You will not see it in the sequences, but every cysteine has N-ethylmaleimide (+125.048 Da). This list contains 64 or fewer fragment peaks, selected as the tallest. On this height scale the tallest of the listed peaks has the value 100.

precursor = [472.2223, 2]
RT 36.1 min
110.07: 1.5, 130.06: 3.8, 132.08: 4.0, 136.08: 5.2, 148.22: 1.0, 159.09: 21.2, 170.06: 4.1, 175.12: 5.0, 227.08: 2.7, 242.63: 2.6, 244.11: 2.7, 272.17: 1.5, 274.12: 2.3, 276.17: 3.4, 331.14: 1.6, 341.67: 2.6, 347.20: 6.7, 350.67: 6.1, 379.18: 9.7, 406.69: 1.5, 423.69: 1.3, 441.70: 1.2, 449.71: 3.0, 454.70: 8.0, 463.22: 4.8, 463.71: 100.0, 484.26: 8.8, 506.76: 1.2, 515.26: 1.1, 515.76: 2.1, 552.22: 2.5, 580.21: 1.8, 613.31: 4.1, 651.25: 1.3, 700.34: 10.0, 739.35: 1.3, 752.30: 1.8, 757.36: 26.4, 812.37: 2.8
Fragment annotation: 110.07 = Imm-H | 159.09 = Imm-W | 175.12 = y1 | 242.63 = y4^2 | 244.11 = b2 | 276.17 = y2 | 331.14 = b3 | 341.67 = y6-H2O^2 | 347.20 = y3 | 350.67 = y6^2 | 379.18 = y7^2 | 463.22 = p-H2O^2 | 463.71 = p-NH3^2 | 484.26 = y4 | 613.31 = y5 | 700.34 = y6 | 739.35 = y7-H2O | 757.36 = y7
Proposed peptide: WGSEHATR - confident
Chemical formula: C40H58N14O13; Backbone bonds with an ion: 7 of 7; Neutral mass: 942.430 Da; Cleavage: one end was not made by the enzyme; Residues the ladder does not order: none

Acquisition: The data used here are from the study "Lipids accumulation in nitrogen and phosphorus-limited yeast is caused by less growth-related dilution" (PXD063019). Species listed for the study: Yarrowia lipolytica and Rhodotorula toruloides. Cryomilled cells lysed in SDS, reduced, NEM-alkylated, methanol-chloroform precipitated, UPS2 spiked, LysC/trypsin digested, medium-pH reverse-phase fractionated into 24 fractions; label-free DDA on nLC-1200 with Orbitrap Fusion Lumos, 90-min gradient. Experimental condition: strain: IFO0880; material: cells; method: label-free data-dependent acquisition, Orbitrap Fusion Lumos. Proteins were subjected to digestion with trypsin. The spectra were recorded with HCD fragmentation.